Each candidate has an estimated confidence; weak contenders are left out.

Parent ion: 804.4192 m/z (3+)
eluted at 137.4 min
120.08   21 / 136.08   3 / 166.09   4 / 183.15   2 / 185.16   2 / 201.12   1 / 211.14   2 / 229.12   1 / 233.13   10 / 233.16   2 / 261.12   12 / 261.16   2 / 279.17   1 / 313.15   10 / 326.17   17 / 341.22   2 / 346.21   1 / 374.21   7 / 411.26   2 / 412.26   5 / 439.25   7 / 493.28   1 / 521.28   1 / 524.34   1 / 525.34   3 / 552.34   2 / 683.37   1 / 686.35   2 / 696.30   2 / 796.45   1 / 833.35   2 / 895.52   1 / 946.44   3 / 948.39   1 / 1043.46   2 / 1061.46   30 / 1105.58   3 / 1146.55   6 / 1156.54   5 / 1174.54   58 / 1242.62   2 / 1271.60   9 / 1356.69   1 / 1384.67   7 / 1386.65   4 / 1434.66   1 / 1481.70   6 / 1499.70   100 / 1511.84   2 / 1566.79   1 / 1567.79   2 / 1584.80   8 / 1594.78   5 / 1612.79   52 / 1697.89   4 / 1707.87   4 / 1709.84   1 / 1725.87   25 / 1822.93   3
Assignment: LSNEHDHLDIPIDLLPYLFF (prob. 90%)
Modifications: none; Formula: C115H167N25O32; Mass error: +6.2 ppm; Intensity explained: 92%; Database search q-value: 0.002; Measured neutral mass: 2410.236 Da; Order taken from the database: L1-S2, N3-D6, Y17-L18
Explained peaks: 166.09 (y1), 313.15 (y2), 686.35 (y5), 201.12 (b2), 696.30 (b6), 833.35 (b7), 946.44 (b8), 1061.46 (b9), 1174.54 (b10), 1271.60 (b11), 1384.67 (b12), 1499.70 (b13), 1612.79 (b14), 1725.87 (b15), 1822.93 (b16), 1043.46 (b9-18), 1156.54 (b10-18), 1481.70 (b13-18), 1594.78 (b14-18), 1707.87 (b15-18), 1146.55 (a10), 1356.69 (a12), 1584.80 (a14), 1697.89 (a15), 183.15 (IP-28 internal), 211.14 (IP internal), 229.12 (LD internal), 233.13 (PY-28 internal), 233.16 (LF-28 internal), 261.12 (PY internal), 261.16 (LF internal), 326.17 (DIP internal), 374.21 (LPY internal), 439.25 (LDIP internal), 521.28 (PYLF internal), 552.34 (PIDLL internal), 120.08 (imm(F)), 136.08 (imm(Y))

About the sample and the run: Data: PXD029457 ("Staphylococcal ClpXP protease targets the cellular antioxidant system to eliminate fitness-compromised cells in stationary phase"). The sample derives from Staphylococcus aureus. Digested with trypsin. Acquired on Orbitrap Fusion Lumos.